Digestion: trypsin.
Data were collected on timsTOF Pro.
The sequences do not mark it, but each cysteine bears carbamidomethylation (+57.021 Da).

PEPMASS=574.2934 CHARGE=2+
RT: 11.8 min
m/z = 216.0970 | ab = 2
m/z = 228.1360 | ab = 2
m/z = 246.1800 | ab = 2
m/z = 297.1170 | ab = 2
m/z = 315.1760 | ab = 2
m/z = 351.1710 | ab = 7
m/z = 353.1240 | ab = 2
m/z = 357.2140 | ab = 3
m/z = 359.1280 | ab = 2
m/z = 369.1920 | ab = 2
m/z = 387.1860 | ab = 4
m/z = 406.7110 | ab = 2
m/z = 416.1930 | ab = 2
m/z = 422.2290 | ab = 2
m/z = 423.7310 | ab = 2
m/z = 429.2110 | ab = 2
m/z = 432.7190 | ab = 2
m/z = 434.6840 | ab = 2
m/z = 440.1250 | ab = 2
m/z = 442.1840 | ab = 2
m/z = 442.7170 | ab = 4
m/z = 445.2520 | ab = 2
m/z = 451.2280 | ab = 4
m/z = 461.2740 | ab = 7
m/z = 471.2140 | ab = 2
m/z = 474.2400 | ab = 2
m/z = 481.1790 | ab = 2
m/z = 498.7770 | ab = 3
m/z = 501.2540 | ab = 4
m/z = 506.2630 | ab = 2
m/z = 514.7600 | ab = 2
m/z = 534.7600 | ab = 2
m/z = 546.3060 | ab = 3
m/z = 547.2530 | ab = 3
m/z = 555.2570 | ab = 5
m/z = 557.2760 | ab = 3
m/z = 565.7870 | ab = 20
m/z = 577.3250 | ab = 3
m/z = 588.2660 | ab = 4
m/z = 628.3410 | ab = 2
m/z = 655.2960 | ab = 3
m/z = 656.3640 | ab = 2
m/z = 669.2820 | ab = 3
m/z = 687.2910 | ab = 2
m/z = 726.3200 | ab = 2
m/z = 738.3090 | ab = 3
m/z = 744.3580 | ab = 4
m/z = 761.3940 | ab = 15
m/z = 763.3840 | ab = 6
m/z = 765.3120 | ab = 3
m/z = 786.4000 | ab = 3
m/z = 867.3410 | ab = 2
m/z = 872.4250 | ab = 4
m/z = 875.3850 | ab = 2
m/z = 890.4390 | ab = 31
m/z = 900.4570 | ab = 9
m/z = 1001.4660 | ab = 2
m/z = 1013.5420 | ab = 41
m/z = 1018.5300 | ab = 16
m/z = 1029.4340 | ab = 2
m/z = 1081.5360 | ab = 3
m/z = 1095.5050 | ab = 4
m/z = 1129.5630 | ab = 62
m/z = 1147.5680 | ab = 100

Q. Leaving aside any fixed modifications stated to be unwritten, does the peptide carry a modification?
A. No.

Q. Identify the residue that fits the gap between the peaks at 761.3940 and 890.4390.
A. Delta = 129.0450; match: glutamate (E) (residue mass 129.0426).

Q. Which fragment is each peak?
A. 246.1800 [y2] | 461.2740 [y4] | 761.3940 [y6] | 890.4390 [y7] | 1018.5300 [y8] | 387.1860 [b3] | 1001.4660 [b8] | 357.2140 [y3-NH3] | 744.3580 [y6-NH3] | 872.4250 [y7-H2O] | 501.2540 [y8-NH3++] | 555.2570 [b4-H2O] | 1147.5680 [parent] | 429.2110 [int NSQV]

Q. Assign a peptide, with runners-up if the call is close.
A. EKEWNSQVK (confidence 99%)

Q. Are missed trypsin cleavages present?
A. The enzyme failed to cut after K2, giving a count of 1.

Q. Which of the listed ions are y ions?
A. y2, y4, y6, y7 and y8.

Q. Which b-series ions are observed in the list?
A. b3 and b8.

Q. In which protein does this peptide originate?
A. TonB-dependent receptor (Fjoh_0249, A5FND5), residues 266 to 274.